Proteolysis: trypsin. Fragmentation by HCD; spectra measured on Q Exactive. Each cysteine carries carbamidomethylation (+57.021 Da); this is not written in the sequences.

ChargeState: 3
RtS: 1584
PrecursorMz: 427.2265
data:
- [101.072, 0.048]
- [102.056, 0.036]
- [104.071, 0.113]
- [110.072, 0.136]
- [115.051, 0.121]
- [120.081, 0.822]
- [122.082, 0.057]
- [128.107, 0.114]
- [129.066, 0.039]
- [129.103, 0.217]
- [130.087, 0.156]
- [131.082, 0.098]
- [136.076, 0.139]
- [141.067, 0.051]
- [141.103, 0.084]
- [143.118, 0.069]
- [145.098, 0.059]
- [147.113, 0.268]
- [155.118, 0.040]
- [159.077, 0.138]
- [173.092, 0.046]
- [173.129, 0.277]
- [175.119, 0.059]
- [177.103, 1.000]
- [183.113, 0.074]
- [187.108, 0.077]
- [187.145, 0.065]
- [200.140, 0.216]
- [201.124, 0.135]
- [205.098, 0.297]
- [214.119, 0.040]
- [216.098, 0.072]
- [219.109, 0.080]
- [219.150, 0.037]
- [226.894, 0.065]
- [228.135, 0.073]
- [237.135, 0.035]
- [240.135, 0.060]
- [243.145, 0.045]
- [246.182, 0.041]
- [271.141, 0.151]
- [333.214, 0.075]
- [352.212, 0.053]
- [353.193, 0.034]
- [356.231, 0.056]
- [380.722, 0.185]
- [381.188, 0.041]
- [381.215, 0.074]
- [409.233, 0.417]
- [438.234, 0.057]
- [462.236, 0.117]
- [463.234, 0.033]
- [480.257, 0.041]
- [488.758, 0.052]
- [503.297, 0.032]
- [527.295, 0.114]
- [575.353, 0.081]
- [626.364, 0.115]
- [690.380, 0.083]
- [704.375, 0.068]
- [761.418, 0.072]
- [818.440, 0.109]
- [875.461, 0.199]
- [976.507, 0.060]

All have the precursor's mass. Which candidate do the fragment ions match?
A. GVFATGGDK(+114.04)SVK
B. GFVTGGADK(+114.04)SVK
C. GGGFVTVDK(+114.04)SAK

The peptide is GFVTGGADK(+114.04)SVK (B).

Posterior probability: 99%
Fragment assignments: a2 at 177.103, imm(F) at 120.081, b2 at 205.098, VT-28 internal at 173.129, y1 at 147.113, y1-18 at 129.103, y8 at 875.461, y1-17 at 130.087, TG internal at 159.077, VT internal at 201.124, GG internal at 115.051, b5 at 462.236, y7 at 818.440, TG-28 internal at 131.082, y5 at 690.380, y4 at 575.353, SV internal at 187.108, y3 at 333.214, VT-18 internal at 183.113, y6^2 at 381.215, y6 at 761.418, TGG internal at 216.098, y9 at 976.507, y8^2 at 438.234, y9^2 at 488.758, TG-18 internal at 141.067, GA-28 internal at 101.072, y2 at 246.182, GA internal at 129.066